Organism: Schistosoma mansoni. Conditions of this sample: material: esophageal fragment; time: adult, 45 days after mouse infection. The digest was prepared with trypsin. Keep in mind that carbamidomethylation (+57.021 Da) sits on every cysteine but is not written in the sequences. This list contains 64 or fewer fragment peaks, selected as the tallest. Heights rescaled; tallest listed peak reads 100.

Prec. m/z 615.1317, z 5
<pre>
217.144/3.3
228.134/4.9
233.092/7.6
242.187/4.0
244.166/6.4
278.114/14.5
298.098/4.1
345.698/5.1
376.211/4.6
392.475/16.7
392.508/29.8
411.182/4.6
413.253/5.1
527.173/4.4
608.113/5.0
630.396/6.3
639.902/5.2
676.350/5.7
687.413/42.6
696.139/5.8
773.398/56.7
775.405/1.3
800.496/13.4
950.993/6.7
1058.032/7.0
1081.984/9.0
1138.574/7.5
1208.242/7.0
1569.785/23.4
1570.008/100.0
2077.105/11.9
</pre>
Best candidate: YNICHLSTGDILRAIIASGSELGQKVQK
Match confidence: 0.60
Close rivals: none
Peak identities: 687.413 y6, 278.114 b2, 800.496 y7, 630.396 y5